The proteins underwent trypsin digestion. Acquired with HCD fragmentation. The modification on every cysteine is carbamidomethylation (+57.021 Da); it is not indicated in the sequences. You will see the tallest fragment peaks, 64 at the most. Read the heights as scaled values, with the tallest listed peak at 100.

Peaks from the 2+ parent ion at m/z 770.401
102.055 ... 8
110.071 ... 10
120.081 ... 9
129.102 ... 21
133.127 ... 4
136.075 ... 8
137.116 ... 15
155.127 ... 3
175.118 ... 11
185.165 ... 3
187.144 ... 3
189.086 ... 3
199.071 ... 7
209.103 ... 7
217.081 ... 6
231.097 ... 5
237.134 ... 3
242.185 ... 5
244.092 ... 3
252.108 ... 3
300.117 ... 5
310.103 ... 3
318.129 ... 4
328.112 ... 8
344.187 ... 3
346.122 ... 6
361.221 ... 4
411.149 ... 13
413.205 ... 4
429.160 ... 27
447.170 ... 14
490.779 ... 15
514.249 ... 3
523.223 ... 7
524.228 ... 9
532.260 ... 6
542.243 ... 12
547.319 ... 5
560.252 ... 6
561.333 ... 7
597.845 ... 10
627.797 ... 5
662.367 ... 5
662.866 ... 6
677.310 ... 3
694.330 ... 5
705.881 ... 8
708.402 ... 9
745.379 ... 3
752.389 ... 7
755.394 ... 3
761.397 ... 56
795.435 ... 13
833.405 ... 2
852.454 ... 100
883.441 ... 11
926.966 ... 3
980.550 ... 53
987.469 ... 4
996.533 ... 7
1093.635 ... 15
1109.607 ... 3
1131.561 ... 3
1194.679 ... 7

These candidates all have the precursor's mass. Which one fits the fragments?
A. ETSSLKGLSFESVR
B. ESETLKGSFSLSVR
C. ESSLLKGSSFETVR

Candidate B, ESETLKGSFSLSVR. Number of matched b and y ions: 5 for A, 19 for B and 5 for C.

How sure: almost certain, 99%
Annotation: 102.055 -> a(1), 120.081 -> imm(F), 175.118 -> y(1), 189.086 -> a(2), 199.071 -> b(2)-H2O, 217.081 -> b(2), 231.097 -> int(ET), 242.185 -> int(LK), 318.129 -> a(3), 328.112 -> b(3)-H2O, 344.187 -> y(3)-NH3, 346.122 -> b(3), 361.221 -> y(3), 429.160 -> b(4)-H2O, 447.170 -> b(4), 490.779 -> y(9)²⁺, 532.260 -> a(5), 542.243 -> b(5)-H2O, 547.319 -> y(10)²⁺, 560.252 -> b(5), 561.333 -> y(5), 597.845 -> y(11)²⁺, 662.367 -> y(12)²⁺, 662.866 -> y(12)²⁺ M+1, 705.881 -> y(13)²⁺, 708.402 -> y(6), 745.379 -> b(7), 761.397 -> parent-H2O²⁺, 795.435 -> y(7), 852.454 -> y(8), 980.550 -> y(9), 1093.635 -> y(10), 1194.679 -> y(11)